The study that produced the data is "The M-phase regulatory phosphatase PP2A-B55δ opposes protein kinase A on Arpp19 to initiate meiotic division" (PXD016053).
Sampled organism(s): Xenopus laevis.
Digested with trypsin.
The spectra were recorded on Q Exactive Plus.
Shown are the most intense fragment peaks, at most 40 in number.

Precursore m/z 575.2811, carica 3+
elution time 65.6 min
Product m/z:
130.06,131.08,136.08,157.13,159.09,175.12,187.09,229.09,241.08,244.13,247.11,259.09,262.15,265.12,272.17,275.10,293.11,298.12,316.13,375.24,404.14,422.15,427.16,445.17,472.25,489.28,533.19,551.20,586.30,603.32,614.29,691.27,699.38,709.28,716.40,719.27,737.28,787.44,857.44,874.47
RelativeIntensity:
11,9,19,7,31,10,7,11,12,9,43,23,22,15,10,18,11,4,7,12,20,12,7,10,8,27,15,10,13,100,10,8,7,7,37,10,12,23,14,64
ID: EYEEWISAINNISR (almost certain)
Precursor error: +0.1 ppm
Intensity explained: 84%
Bond coverage: 12 of 13
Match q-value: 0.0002
Source protein: DCC-interacting protein 13-beta (appl2.L, Q642Q2)
Species: Xenopus laevis
Observed mass: 1722.821 Da
Peak labels: y1 +R 175.12, y2 +S 262.15, y3 +I 375.24, y4 +N 489.28, y5 +N 603.32, y6 +I 716.40, y7 +A 787.44, y8 +S 874.47, b2 +EY 293.11, b3 +E 422.15, b4 +E 551.20, b5 +W 737.28, y4-NH3 472.25, y5-NH3 586.30, y6-NH3 699.38, y8-NH3 857.44, b2-H2O 275.10, b3-H2O 404.14, b4-H2O 533.19, b5-H2O 719.27, a2 265.12, a5 709.28, internal-NN 229.09, internal-EE-H2O 241.08, internal-EE 259.09, internal-EW-H2O 298.12, internal-EW 316.13, internal-EEW-H2O 427.16, internal-EEW 445.17, imm Y 136.08, imm W 159.09